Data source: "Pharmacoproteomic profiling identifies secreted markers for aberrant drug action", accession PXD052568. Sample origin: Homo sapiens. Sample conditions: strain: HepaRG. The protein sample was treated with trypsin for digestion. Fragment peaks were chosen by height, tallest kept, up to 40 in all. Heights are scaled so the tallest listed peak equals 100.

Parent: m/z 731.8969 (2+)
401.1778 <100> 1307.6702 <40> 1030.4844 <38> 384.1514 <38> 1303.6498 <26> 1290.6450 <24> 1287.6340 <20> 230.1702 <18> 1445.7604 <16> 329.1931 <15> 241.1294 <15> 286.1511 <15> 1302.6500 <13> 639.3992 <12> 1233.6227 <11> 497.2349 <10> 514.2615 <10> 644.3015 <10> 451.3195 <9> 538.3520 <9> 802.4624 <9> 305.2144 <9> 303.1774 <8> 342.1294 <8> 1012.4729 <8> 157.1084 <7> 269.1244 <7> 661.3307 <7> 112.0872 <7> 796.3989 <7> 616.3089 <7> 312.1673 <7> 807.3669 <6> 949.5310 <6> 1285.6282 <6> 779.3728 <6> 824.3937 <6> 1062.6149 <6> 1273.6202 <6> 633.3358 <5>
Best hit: REDIFYTSK(+304.21) [high]
PTMs: a TMTpro tag on K9
Molecular formula: C60[13C]7H104N14[15N]2O20
Theoretical neutral mass: 1461.7788 Da
Precursor mass error: +0.3 ppm
Share of listed intensity explained: 51%
Bonds covered: 7 of 8
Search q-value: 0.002
Order not fixed by the main ion series: R1-E2
What each peak is: immonium R-NH3 at 112.0872; b2-NH3 at 269.1244; b2 at 286.1511; tag ion at 305.2144; b3-NH3 at 384.1514; b3 at 401.1778; y1 at 451.3195; b4-NH3 at 497.2349; b4 at 514.2615; y2 at 538.3520; a5 at 633.3358; y3 at 639.3992; b5-NH3 at 644.3015; b5 at 661.3307; a6 at 796.3989; y4 at 802.4624; b6-NH3 at 807.3669; b6 at 824.3937; y5 at 949.5310; b8 at 1012.4729; y6 at 1062.6149